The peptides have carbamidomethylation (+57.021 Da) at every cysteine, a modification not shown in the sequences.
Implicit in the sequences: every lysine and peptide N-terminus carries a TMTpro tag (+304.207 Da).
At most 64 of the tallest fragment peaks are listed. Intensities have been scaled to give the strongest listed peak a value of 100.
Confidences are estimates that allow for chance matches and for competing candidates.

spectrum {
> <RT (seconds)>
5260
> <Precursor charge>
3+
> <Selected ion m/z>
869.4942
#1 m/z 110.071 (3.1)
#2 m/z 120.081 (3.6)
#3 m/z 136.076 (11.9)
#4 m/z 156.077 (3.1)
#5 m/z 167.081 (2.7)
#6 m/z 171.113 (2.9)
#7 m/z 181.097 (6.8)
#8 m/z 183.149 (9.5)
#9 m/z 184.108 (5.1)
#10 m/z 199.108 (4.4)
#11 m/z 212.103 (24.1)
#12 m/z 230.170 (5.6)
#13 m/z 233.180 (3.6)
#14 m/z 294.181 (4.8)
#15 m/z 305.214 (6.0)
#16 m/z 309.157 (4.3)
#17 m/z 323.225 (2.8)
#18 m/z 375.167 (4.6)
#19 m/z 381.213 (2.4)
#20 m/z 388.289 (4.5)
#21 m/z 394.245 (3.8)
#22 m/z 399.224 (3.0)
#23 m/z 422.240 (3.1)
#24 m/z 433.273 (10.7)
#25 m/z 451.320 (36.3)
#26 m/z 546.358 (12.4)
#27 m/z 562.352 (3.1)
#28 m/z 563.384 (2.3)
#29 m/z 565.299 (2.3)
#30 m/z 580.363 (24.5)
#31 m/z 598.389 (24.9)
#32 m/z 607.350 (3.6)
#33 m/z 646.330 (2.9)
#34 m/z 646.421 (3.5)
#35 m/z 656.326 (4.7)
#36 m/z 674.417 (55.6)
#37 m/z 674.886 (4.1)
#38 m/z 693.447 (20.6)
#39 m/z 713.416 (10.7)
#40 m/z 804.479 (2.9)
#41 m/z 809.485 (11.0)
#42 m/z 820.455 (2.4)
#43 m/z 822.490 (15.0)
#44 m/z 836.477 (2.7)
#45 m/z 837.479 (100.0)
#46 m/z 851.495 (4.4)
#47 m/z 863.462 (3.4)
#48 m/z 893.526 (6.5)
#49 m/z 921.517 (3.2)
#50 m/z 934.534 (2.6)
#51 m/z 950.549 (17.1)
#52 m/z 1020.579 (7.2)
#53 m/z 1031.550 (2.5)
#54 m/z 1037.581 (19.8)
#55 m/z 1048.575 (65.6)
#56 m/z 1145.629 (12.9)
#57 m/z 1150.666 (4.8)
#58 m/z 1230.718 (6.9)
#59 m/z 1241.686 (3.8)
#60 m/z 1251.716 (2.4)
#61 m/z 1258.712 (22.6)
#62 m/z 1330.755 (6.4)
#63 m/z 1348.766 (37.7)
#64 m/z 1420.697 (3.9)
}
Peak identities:
451.320 → y1
580.363 → y2
693.447 → y3
822.490 → y4
893.526 → y5
950.549 → y6
1037.581 → y7
1150.666 → y8
1251.716 → y9
1348.766 → y10
674.886 → y10++
433.273 → b1
546.358 → b2
674.417 → b3
837.479 → b4
934.534 → b5
1048.575 → b6
1145.629 → b7
1258.712 → b8
562.352 → y2-H2O
804.479 → y4-H2O
1330.755 → y10-H2O
820.455 → b4-NH3
1031.550 → b6-NH3
1241.686 → b8-NH3
646.421 → a3
809.485 → a4
1020.579 → a6
1230.718 → a8
171.113 → PT-CO internal
181.097 → PT-H2O internal
184.108 → PN-CO internal
199.108 → PT internal
212.103 → PN internal
309.157 → PNP internal
375.167 → YPN internal
399.224 → PTLS internal
422.240 → PNPL internal
136.076 → immonium Y
305.214 → intact tag
Leading candidate: QLQYPNPLPTLSGAELEK
Probability correct: 99%
Modifications: only the fixed ones | Molecular formula: C106[13C]14H194N24[15N]4O35 | Calculated mass: 2605.4612 Da | Mass error: -0.2 ppm | Explained intensity: 83% | Bonds covered: 17 of 17 | Order not shown by the fragments: none

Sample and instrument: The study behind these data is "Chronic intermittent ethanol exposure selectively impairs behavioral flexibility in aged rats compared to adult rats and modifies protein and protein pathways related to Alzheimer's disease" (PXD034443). In terms of species, the sample is from Rattus norvegicus. Digested with trypsin. Instrument of acquisition: Q Exactive HF.